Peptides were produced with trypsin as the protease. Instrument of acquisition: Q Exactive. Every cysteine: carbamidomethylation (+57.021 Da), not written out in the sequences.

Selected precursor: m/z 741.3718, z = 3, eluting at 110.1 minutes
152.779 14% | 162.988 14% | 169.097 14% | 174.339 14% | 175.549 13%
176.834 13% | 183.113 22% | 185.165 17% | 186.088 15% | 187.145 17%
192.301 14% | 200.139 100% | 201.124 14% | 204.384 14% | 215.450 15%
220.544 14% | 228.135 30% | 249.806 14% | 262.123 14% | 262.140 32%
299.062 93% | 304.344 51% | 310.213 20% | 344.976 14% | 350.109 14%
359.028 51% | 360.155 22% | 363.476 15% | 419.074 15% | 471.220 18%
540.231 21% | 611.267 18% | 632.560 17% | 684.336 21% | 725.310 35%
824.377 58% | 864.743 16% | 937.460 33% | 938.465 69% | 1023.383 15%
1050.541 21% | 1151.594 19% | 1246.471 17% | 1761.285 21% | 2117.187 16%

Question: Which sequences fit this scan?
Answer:
- NLNEPFDGALTIIVNAYDDK	high

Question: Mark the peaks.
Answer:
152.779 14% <n/a> | 162.988 14% <n/a> | 169.097 14% <n/a> | 174.339 14% <n/a> | 175.549 13% <n/a>
176.834 13% <n/a> | 183.113 22% <n/a> | 185.165 17% <n/a> | 186.088 15% <n/a> | 187.145 17% <n/a>
192.301 14% <n/a> | 200.139 100% <a2> | 201.124 14% <n/a> | 204.384 14% <n/a> | 215.450 15% <n/a>
220.544 14% <n/a> | 228.135 30% <b2> | 249.806 14% <n/a> | 262.123 14% <n/a> | 262.140 32% <y2>
299.062 93% <n/a> | 304.344 51% <n/a> | 310.213 20% <n/a> | 344.976 14% <n/a> | 350.109 14% <n/a>
359.028 51% <n/a> | 360.155 22% <int. PFD> | 363.476 15% <n/a> | 419.074 15% <n/a> | 471.220 18% <b4>
540.231 21% <y4> | 611.267 18% <y5> | 632.560 17% <n/a> | 684.336 21% <n/a> | 725.310 35% <y6>
824.377 58% <y7> | 864.743 16% <n/a> | 937.460 33% <y8> | 938.465 69% <n/a> | 1023.383 15% <n/a>
1050.541 21% <y9> | 1151.594 19% <y10> | 1246.471 17% <n/a> | 1761.285 21% <n/a> | 2117.187 16% <n/a>